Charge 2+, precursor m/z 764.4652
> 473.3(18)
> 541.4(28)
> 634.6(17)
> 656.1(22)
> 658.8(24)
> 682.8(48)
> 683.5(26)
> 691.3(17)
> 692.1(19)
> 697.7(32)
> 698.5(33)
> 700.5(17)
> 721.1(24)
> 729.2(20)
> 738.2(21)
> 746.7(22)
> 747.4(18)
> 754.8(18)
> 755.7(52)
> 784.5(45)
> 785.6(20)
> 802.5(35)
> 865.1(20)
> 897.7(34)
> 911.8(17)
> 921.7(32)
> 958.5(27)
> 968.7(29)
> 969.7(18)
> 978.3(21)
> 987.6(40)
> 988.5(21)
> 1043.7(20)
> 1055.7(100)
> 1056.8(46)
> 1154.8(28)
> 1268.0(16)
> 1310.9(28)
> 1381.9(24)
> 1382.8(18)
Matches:
1) YPLVSALSRPLIAK: almost certain
Molecular formula: C72H122N18O18
Matched intensity: 57%
Backbone bonds with an ion: 10 of 13
Species: Bacillus subtilis
Observed mass: 1526.916 Da
Fragment matches:
b4 473.3
y5 541.4
y12++ 634.6
b12++ 656.1
y6 697.7
prec-H2O++ 755.7
y7 784.5
y7 M+1 785.6
y8 897.7
y9 968.7
y9 M+1 969.7
b9 987.6
b9 M+1 988.5
y10 1055.7
y10 M+1 1056.8
y11 1154.8
y12 1268.0
b12 1310.9
b13 1381.9
b13 M+1 1382.8

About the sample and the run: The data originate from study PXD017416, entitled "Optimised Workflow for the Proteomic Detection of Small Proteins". Biological source: Bacillus subtilis subsp. subtilis str. 168. Experimental condition: strain: 168 trp+; material: cells (intracellular proteins); extract: Lys-C digest; method: LTQ Orbitrap Elite, CID. Precursors were fragmented using CID. Low-resolution MS/MS; allow 0.5 m/z on fragment masses.